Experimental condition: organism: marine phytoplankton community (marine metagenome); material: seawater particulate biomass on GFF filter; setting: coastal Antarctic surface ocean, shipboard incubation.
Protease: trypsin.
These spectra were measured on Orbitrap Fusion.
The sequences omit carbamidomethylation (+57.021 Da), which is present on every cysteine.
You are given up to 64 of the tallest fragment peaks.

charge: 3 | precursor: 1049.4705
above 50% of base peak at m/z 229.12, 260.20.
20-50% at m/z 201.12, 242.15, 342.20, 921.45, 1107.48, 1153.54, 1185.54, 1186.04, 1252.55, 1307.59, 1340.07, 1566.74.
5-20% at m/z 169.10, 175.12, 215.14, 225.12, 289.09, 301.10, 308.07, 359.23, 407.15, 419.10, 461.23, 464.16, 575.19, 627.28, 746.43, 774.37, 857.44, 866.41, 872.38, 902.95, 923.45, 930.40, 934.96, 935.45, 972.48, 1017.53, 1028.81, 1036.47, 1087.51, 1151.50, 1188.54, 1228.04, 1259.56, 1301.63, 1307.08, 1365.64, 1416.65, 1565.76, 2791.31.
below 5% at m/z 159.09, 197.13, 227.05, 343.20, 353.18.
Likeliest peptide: VELQCM[Oxidation]GVDDDGFVSLLTDDGGM[Oxidation]REDIK
Est. probability: 90%
Modified residues: oxidation on M6 and oxidation on M23 | Molecular formula: C129H208N34O51S3 | Monoisotopic mass: 3145.3890 Da | Precursor error: +0.2 ppm | Share of listed intensity explained: 70% | Backbone bonds with an ion: 12 of 27 | Precursor neutral mass: 3145.390 Da
Annotation: 229.12 is b2, 260.20 is y2, 201.12 is a2, 1186.04 is y22++ isotope, 242.15 is LQ internal, 1107.48 is y20++, 342.20 is b3, 921.45 is y8, 1185.54 is y22++, 1252.55 is y11, 1153.54 is y22-CH4SO++, 1188.54 is y11-CH4SO, 1036.47 is y9, 461.23 is y8++, 935.45 is y17++ isotope, 1565.76 is y14, 1365.64 is y12, 1301.63 is y12-CH4SO, 934.96 is y17++, 1087.51 is y10-CH4SO, 1151.50 is y10, 902.95 is y17-CH4SO++, 972.48 is y9-CH4SO, 308.07 is CM[Oxidation] internal, 774.37 is y14-H2O++, 215.14 is LT internal, 289.09 is QC internal, 464.16 is CM[Oxidation]GV internal, 197.13 is LT-H2O internal